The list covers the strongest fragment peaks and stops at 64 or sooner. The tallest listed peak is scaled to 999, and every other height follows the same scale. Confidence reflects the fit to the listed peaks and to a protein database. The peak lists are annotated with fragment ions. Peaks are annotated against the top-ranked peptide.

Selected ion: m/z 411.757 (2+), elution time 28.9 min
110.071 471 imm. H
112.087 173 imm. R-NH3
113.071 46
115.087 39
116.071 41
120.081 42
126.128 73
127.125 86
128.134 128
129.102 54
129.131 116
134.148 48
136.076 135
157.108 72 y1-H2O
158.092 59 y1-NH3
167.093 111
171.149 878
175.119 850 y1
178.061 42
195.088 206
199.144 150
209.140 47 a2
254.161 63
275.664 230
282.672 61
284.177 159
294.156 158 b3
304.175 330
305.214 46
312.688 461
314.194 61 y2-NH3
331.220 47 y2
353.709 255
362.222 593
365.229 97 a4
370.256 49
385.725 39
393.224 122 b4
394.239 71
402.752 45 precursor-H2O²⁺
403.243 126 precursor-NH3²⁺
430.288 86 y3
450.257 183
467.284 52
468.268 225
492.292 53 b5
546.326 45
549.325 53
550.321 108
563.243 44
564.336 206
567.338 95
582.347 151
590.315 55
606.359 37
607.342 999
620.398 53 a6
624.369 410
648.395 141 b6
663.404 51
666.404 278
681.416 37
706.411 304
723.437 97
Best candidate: HVGVVRR
Assignment confidence: 55%
Close rivals: VHGVVRR [5%]; something unlisted [40%]

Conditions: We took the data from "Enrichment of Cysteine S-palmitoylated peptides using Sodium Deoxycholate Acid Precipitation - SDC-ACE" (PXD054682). Species in the dataset: Acyrthosiphon pisum and Mus musculus. Conditions of this sample: material: tissue membrane protein fraction (pooled TMT mix of six tissues); tmt channels: kidney, heart, brain, liver, brown adipose tissue, white adipose tissue (2 replicates each), tissue mixture; extract: SDC-ACE enriched de-palmitoylated peptides; method: TMTpro labelling, high pH RP fractionation, Orbitrap Exploris 480, HCD; fraction: high pH fraction 03. Protease: trypsin. MS2 fragmentation method: HCD.